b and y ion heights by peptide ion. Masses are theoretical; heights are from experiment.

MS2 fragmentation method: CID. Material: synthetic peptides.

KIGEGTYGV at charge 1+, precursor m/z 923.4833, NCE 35
BEGIN PEAKS
• 299.2078	1 b3
• 338.1711	7 y3
• 428.2504	23 b4
• 439.2187	3 y4
• 485.2718	9 b5
• 496.2402	4 y5
• 586.3195	26 b6
• 625.2828	5 y6
• 682.3043	42 y7
• 749.3828	100 b7
• 795.3883	47 y8
• 806.4043	32 b8
END PEAKS

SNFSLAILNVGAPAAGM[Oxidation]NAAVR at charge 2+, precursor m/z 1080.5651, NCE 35
BEGIN PEAKS
• 345.2245	1 y3
• 530.3045	2 y5
• 620.3038	3 b6
• 733.3879	5 b7
• 734.3614	10 y7
• 805.3985	9 y8
• 806.4354	4 y17^2+
• 846.4720	5 b8
• 876.4356	1 y9
• 960.5149	5 b9
• 973.4884	100 y10
• 980.0276	1 y20^2+
• 1044.5255	21 y11
• 1059.5834	40 b10
• 1101.5470	72 y12
• 1116.6047	7 b11
• 1187.6418	32 b12
• 1200.6154	16 y13
• 1314.6583	26 y14
• 1355.7318	4 b14
• 1426.7689	6 b15
• 1427.7423	21 y15
• 1540.8264	5 y16
• 1611.8635	4 y17
• 1815.9058	1 b19
• 1886.9429	1 b20
• 1986.0114	4 b21
END PEAKS

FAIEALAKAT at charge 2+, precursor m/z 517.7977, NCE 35
BEGIN PEAKS
• 191.1026	30 y2
• 219.1128	9 b2
• 319.1976	13 y3
• 332.1969	6 b3
• 390.2347	17 y4
• 408.7449	12 y8^2+
• 422.7500	25 b8^2+
• 444.2635	5 y9^2+
• 458.2686	35 b9^2+
• 461.2395	9 b4
• 503.3188	14 y5
• 532.2766	8 b5
• 574.3559	15 y6
• 645.3607	18 b6
• 703.3985	19 y7
• 716.3978	40 b7
• 816.4825	18 y8
• 844.4927	100 b8
• 887.5197	1 y9
• 915.5298	71 b9
END PEAKS

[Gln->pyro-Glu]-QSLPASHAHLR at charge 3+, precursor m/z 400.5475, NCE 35
BEGIN PEAKS
• 288.2030	1 y2
• 317.1826	7 y5^2+
• 360.6986	8 y6^2+
• 388.1903	1 b8^2+
• 425.2619	2 y3
• 444.7436	100 y8^2+
• 496.2990	3 y4
• 501.2856	3 y9^2+
END PEAKS

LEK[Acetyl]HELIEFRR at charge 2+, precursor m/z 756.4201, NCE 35
BEGIN PEAKS
• 413.2395	7 b3
• 478.2885	17 y3
• 481.7745	1 y7^2+
• 550.2984	16 b4
• 591.3137	2 b9^2+
• 607.3311	6 y4
• 635.3568	100 y9^2+
• 669.3643	4 b10^2+
• 679.3409	22 b5
• 699.8781	8 y10^2+
• 720.4152	5 y5
• 792.4250	17 b6
• 833.4992	16 y6
• 905.5091	14 b7
• 962.5418	4 y7
• 1034.5516	24 b8
• 1099.6007	3 y8
• 1181.6201	4 b9
• 1337.7212	28 b10
END PEAKS

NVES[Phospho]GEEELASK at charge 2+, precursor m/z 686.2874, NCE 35
BEGIN PEAKS
• 214.1186	37 b2
• 234.1448	29 y2
• 305.1819	47 y3
• 343.1612	16 b3
• 418.2660	40 y4
• 510.1596	3 b4
• 515.2104	3 y9^2+
• 547.3086	40 y5
• 567.1810	23 b5
• 579.7318	56 y10^2+
• 629.2659	48 y11^2+
• 676.3512	66 y6
• 696.2236	3 b6
• 805.3938	12 y7
• 825.2662	13 b7
• 862.4153	30 y8
• 954.3088	21 b8
• 1029.4136	48 y9
• 1067.3928	23 b9
• 1138.4299	20 b10
• 1158.4562	100 y10
• 1225.4620	7 b11
END PEAKS

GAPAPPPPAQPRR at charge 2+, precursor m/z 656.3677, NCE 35
BEGIN PEAKS
• 226.1186	7 b3
• 297.1557	3 b4
• 362.7143	2 y6^2+
• 394.2085	4 b5
• 411.2407	16 y7^2+
• 428.2728	2 y3
• 459.7670	10 y8^2+
• 491.2613	3 b6
• 508.2934	100 y9^2+
• 543.8120	4 y10^2+
• 556.3314	3 y4
• 569.3118	2 b12^2+
• 588.3140	4 b7
• 592.3384	53 y11^2+
• 627.3685	5 y5
• 627.8569	16 y12^2+
• 724.4213	4 y6
• 756.4039	1 b9
• 821.4741	9 y7
• 884.4625	3 b10
• 918.5268	15 y8
• 981.5153	1 b11
• 1015.5796	25 y9
• 1086.6167	2 y10
• 1137.6163	12 b12
END PEAKS

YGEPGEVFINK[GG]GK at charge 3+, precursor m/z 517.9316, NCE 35
BEGIN PEAKS
• 204.1343	6 y2
• 221.0921	16 b2
• 223.6397	1 y3^2+
• 280.6612	4 y4^2+
• 337.2032	14 y5^2+
• 350.1347	21 b3
• 410.7374	53 y6^2+
• 446.2722	12 y3
• 447.1874	7 b4
• 460.2716	26 y7^2+
• 504.2089	11 b5
• 560.3151	55 y4
• 601.8300	100 y10^2+
• 633.2515	31 b6
• 666.3513	25 y11^2+
• 673.3992	41 y5
• 674.8303	17 b11^2+
• 694.8621	29 y12^2+
• 703.3409	4 b12^2+
• 732.3199	41 b7
• 820.4676	22 y6
• 879.3883	24 b8
• 919.5359	2 y7
• 992.4724	1 b9
END PEAKS

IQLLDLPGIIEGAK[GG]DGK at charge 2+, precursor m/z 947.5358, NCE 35
BEGIN PEAKS
• 319.1612	1 y3
• 355.2340	9 b3
• 468.3181	3 b4
• 522.7878	1 y9^2+
• 561.2991	4 y4
• 583.3450	14 b5
• 599.8250	4 y11^2+
• 632.3362	2 y5
• 656.3670	2 y12^2+
• 689.3577	12 y6
• 696.4291	13 b6
• 770.4225	1 y14^2+
• 793.4818	1 b7
• 818.4003	12 y7
• 826.9645	7 y15^2+
• 850.5033	2 b8
• 874.4831	1 b16^2+
• 890.9938	5 y16^2+
• 931.4843	17 y8
• 963.5873	5 b9
• 1044.5684	2 y9
• 1076.6714	3 b10
• 1101.5898	6 y10
• 1198.6426	100 y11
• 1205.7140	3 b11
• 1311.7267	15 y12
• 1333.7726	2 b13
• 1426.7537	12 y13
• 1539.8376	5 y14
• 1575.9105	2 b14
• 1652.9218	3 y15
• 1690.9374	2 b15
END PEAKS

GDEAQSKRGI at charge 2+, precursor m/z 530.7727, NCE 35
BEGIN PEAKS
• 173.0557	6 b2
• 302.0983	7 b3
• 344.7086	2 y6^2+
• 345.2245	17 y3
• 373.1354	10 b4
• 380.2272	35 y7^2+
• 436.7147	12 b8^2+
• 444.7485	100 y8^2+
• 465.2254	8 b9^2+
• 473.3195	18 y4
• 501.1940	4 b5
• 502.2620	5 y9^2+
• 560.3515	34 y5
• 588.2260	2 b6
• 688.4100	21 y6
• 759.4471	9 y7
• 888.4897	2 y8
END PEAKS

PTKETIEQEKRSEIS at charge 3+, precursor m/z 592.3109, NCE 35
BEGIN PEAKS
• 199.1077	4 b2
• 327.2027	4 b3
• 360.2060	6 y6^2+
• 456.2453	4 b4
• 488.7565	6 y8^2+
• 528.7640	4 b9^2+
• 553.2778	8 y9^2+
• 557.2930	71 b5
• 609.8199	4 y10^2+
• 660.3437	31 y11^2+
• 670.3770	6 b6
• 719.4046	6 y6
• 724.8650	29 y12^2+
• 778.8994	29 b13^2+
• 788.9125	100 y13^2+
• 799.4196	6 b7
• 835.4414	33 b14^2+
• 839.4363	29 y14^2+
• 848.4472	4 y7
• 976.5058	2 y8
END PEAKS

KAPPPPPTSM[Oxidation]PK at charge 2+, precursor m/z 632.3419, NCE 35
BEGIN PEAKS
• 435.7231	13 y8^2+
• 484.2495	10 y9^2+
• 532.7759	100 y10^2+
• 568.2944	9 y11^2+
• 870.4390	4 y8
• 967.4918	5 y9
• 1064.5444	1 y10
END PEAKS

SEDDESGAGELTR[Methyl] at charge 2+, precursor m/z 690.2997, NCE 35
BEGIN PEAKS
• 217.0819	6 b2
• 290.1823	13 y2
• 332.1089	10 b3
• 359.1981	2 y7^2+
• 403.2664	26 y3
• 447.1358	17 b4
• 467.2354	1 y9^2+
• 524.7489	4 y10^2+
• 532.3090	15 y4
• 576.1784	25 b5
• 582.2624	21 y11^2+
• 589.3304	100 y5
• 646.7837	4 y12^2+
• 660.3675	28 y6
• 663.2104	31 b6
• 717.3890	75 y7
• 720.2319	6 b7
• 791.2690	29 b8
• 804.4210	99 y8
• 848.2905	5 b9
• 933.4636	22 y9
• 977.3331	13 b10
• 1048.4906	16 y10
• 1090.4171	10 b11
• 1163.5175	31 y11
• 1191.4647	8 b12
END PEAKS

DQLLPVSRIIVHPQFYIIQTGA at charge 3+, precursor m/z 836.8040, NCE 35
BEGIN PEAKS
• 248.1241	2 y3
• 376.1827	3 y4
• 489.2667	2 y5
• 686.4090	2 b12^2+
• 687.3643	2 y12^2+
• 743.9062	1 y13^2+
• 765.4141	2 y7
• 798.9647	2 b14^2+
• 800.4483	1 y14^2+
• 872.4988	1 b15^2+
• 954.0305	5 b16^2+
• 1010.5726	64 b17^2+
• 1020.0754	5 y18^2+
• 1067.1146	85 b18^2+
• 1076.6176	1 y19^2+
• 1131.1439	100 b19^2+
• 1133.1595	15 y20^2+
• 1181.6677	3 b20^2+
END PEAKS